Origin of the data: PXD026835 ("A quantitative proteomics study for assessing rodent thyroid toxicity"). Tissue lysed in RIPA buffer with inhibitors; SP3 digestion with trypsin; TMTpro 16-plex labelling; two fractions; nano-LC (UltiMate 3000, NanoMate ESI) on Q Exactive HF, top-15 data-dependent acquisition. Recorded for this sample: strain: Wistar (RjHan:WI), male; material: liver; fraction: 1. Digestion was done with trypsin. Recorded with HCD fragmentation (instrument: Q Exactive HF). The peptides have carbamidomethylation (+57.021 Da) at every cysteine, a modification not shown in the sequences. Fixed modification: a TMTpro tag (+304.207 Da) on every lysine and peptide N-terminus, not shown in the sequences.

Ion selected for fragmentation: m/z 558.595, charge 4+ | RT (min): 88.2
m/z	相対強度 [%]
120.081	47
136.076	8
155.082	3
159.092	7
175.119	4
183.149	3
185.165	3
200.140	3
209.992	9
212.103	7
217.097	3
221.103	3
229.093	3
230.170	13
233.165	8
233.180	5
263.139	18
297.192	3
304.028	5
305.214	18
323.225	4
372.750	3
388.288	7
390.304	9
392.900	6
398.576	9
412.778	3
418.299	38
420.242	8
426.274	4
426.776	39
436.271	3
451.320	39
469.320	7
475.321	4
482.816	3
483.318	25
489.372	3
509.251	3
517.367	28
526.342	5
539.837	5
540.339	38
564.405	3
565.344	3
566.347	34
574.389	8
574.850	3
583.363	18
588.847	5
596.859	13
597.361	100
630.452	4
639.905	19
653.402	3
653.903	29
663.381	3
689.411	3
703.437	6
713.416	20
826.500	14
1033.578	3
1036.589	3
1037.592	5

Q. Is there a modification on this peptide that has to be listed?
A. None to report.

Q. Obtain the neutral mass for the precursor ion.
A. Take the m/z, subtract 1.00728, multiply what remains by 4, and you get 2230.351 Da.

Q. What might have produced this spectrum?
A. DKLNNLVLFDK
Chance of being right: 99%

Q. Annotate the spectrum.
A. 597.361 (b5++); 120.081 (immonium F); 426.776 (b2++); 451.320 (y1); 540.339 (b4++); 566.347 (y2); 653.903 (b6++); 483.318 (b3++); 713.416 (y3); 305.214 (cleaved tag); 826.500 (y4); 420.242 (b1); 703.437 (b7++); 588.847 (b5-NH3++); 229.093 (internal NN)

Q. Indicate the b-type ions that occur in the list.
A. b1, b2, b3, b4, b5, b6 and b7.

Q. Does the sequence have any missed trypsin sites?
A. 1 (after K2).

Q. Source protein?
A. Small ribosomal subunit protein eS25 (Rps25, P62853), residues 42 to 52 (shared; other genes: 2).

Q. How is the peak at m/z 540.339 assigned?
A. You are looking at b4++ at m/z 540.339, which corresponds to the first 4 residues (DKLN), charge 2+.